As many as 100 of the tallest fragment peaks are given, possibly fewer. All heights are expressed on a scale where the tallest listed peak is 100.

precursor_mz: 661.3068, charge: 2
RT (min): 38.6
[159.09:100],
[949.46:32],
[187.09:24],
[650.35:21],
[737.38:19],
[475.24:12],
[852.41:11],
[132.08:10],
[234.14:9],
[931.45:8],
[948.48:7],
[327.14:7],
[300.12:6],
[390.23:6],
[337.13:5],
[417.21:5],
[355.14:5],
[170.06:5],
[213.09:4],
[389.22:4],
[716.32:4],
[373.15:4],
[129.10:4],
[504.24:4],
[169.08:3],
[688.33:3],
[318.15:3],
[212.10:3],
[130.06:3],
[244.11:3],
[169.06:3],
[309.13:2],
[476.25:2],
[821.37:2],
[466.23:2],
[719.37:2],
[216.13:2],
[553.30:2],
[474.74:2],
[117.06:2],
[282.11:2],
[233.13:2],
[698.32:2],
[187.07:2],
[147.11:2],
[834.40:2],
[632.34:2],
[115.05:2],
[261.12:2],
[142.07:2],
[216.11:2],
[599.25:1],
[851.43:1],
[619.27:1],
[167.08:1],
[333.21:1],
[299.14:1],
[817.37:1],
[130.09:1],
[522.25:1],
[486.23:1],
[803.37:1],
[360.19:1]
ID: EGWPN[+0.9840]SPYGVSK
Confidence: confident
Mods: deamidation on N5
Calculated mass: 1320.5986 Da
Precursor error: +0.3 ppm
Explained intensity: 73%
Protein: Carbonyl reductase [NADPH] 3 (CBR3, O75828)
Species: Homo sapiens
Observed mass: 1320.599 Da
Stretches of unproven order: E1-G2
Matched peaks: 147.11: y1 | 234.14: y2 | 333.21: y3 | 390.23: y4 | 553.30: y5 | 650.35: y6 | 737.38: y7 | 852.41: y8 | 949.46: y9 | 475.24: y9 2+ | 187.07: b2 | 373.15: b3 | 129.10: y1-H2O | 130.09: y1-NH3 | 216.13: y2-H2O | 632.34: y6-H2O | 719.37: y7-H2O | 360.19: y7-H2O 2+ | 834.40: y8-H2O | 931.45: y9-H2O | 466.23: y9-H2O 2+ | 169.06: b2-H2O | 355.14: b3-H2O | 213.09: internal PN[+0.9840] | 216.11: internal GW-CO | 233.13: internal PY-CO | 244.11: internal GW | 261.12: internal PY | 282.11: internal PN[+0.9840]S-H2O | 300.12: internal PN[+0.9840]S | 318.15: internal PYG | 417.21: internal PYGV | 504.24: internal PYGVS | 159.09: Imm-W

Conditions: The sample was obtained from Homo sapiens. Protein digestion was performed with trypsin. Note that fragmentation was by HCD.